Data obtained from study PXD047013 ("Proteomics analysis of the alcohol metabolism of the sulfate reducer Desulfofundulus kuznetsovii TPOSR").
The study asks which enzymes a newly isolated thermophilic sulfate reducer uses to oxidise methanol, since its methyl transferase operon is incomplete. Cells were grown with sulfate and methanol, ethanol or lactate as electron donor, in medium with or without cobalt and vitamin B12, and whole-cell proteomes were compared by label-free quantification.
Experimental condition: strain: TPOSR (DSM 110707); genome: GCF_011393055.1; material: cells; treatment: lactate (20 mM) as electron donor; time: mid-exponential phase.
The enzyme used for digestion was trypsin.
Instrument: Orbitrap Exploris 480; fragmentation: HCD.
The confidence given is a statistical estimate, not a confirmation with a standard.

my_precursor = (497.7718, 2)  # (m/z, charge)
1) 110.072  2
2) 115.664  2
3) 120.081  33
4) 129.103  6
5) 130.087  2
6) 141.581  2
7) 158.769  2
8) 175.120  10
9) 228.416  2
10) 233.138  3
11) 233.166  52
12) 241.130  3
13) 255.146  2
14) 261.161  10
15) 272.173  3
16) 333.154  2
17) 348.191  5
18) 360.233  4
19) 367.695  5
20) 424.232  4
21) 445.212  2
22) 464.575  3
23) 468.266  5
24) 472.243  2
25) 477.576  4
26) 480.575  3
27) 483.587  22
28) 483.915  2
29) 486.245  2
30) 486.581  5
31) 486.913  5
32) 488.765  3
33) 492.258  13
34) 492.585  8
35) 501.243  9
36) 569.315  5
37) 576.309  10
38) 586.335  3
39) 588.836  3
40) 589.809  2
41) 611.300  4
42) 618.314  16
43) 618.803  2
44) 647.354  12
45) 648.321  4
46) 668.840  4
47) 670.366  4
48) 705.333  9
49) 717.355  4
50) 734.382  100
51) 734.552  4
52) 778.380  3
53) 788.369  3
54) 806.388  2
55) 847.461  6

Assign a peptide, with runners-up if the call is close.
FISASEGKR
Posterior probability: 99%
Could also be: none close

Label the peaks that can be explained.
F immonium 120.081; y1 175.120; a2 233.166; b2 261.161; b3 348.191; y3 360.233; y7^2+ 367.695; y8^2+ 424.232; y4-NH3 472.243; prec-H2O^2+ 488.765; y5 576.309; y6 647.354; y7-NH3 717.355; y7 734.382; y8 847.461

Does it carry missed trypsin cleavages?
1 (after K8).

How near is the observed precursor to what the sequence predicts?
m/z (calc) = 497.7694; error = +4.7 ppm.

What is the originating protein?
Hydrogenase iron-sulfur subunit (GFC01_04345, A0A6N7IND7, Desulfofundulus thermobenzoicus), residues 107 to 115 (other genes whose proteins hold it: 1).

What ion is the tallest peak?
m/z 734.382 corresponds to y7, i.e. the last 7 residues (SASEGKR), charge 1+.